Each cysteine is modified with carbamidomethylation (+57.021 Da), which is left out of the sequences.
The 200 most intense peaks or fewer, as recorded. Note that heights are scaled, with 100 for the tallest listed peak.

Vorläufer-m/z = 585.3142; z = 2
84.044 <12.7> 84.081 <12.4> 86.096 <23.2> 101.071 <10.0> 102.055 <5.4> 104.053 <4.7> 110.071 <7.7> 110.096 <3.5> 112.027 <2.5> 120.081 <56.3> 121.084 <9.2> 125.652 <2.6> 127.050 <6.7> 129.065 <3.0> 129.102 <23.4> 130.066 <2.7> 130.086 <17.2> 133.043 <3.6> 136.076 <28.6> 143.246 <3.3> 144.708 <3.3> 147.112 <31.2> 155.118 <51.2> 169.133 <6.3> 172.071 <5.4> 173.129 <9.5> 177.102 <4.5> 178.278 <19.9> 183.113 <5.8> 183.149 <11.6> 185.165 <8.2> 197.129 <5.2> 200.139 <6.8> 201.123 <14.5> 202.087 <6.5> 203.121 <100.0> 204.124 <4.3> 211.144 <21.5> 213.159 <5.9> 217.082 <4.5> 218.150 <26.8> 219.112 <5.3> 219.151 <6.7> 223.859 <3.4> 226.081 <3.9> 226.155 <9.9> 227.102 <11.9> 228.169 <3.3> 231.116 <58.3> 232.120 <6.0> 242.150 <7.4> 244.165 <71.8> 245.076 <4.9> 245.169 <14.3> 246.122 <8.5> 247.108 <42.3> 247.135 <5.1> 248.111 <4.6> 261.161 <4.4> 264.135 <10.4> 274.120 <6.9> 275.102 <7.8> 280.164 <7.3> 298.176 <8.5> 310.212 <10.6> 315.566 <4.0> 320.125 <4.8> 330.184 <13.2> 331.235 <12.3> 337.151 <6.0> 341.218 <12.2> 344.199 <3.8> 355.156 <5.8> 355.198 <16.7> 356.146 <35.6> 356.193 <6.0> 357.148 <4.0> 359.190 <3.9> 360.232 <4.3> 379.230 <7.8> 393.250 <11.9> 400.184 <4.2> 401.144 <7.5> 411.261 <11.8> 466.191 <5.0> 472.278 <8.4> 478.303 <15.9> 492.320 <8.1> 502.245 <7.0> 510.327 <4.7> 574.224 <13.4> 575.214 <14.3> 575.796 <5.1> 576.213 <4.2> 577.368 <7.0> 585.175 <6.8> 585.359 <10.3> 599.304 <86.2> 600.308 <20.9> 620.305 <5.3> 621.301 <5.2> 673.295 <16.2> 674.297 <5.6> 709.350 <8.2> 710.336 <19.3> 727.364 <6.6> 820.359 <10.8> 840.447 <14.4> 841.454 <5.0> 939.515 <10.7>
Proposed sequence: VMVLQPEEPK
Chance of being right: 99%
Alternatives: nothing close
Backbone bonds with an ion: 7 of 9
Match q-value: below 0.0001
Species: Homo sapiens
Peak annotations: 84.044 -> E-18 immonium, 84.081 -> K-17 immonium, 86.096 -> L/I immonium, 101.071 -> Q immonium, 102.055 -> E immonium, 104.053 -> M immonium, 129.102 -> y1-18, 130.086 -> y1-17, 147.112 -> y1, 203.121 -> a2, 204.124 -> a2 M+1, 226.155 -> y2-18, 231.116 -> b2, 232.120 -> b2 M+1, 244.165 -> y2, 245.169 -> y2 M+1, 330.184 -> b3, 341.218 -> internal VLQ, 344.199 -> internal MVL, 355.198 -> y3-18, 356.146 -> internal PEE, 357.148 -> internal PEE M+1, 502.245 -> y4, 599.304 -> y5, 600.308 -> y5 M+1, 709.350 -> y6-18, 710.336 -> y6-17, 727.364 -> y6, 840.447 -> y7, 841.454 -> y7 M+1, 939.515 -> y8

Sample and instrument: organism=Homo sapiens. Conditions of this sample: material: conditioned medium; strain: follower subpopulation. The enzyme used for digestion was trypsin. Which instrument and fragmentation? Thermo Orbitrap Fusion Lumos Tribrid and HCD.